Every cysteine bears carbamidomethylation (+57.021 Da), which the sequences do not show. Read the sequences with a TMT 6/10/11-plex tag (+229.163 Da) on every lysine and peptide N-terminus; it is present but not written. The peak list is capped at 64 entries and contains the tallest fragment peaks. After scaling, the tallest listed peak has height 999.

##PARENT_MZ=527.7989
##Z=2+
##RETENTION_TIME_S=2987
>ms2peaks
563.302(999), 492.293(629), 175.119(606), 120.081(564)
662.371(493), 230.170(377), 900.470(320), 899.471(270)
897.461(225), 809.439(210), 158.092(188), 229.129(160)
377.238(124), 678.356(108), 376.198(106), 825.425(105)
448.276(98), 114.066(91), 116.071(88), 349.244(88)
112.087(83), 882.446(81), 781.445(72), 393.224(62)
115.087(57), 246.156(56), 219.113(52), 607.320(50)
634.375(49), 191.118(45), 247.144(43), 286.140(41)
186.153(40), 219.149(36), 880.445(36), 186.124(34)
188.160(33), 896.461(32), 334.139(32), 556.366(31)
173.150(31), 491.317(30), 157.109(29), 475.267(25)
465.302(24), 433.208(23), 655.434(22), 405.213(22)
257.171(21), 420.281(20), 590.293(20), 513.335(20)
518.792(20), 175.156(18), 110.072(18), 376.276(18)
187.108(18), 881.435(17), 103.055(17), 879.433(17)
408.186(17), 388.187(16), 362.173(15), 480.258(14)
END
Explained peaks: y1 175.119, y2 246.156, y3 393.224, y4 492.293, y5 607.320, y6 678.356, b1 377.238, b2 448.276, b3 563.302, b4 662.371, b5 809.439, y1-H2O 157.109, y1-NH3 158.092, y2-NH3 229.129, y3-NH3 376.198, y4-NH3 475.267, y5-NH3 590.293, a1 349.244, a2 420.281, a4 634.375, a5 781.445, p-H2O^2 518.792, int. FA-CO 191.118, int. FA 219.113, int. VF-CO 219.149, int. VF 247.144, int. ADV 286.140, int. DVF 362.173, int. ADVF 433.208, immonium R-NH3 112.087, immonium F 120.081, intact tag 230.170
Assignment: FADVFAR
Certainty: 99%
Chemical formula: C47[13C]4H76N11[15N]O12 | Theoretical neutral mass: 1053.5810 Da | Mass error: +2.1 ppm | Intensity explained: 75% | From protein: Alpha-methylacyl-CoA racemase (Amacr, P70473) | Measured neutral mass: 1053.583 Da | Stretches of unproven order: none

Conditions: Sample from Rattus norvegicus. The proteins were cleaved with trypsin. Instrument and fragmentation method: Q Exactive, HCD.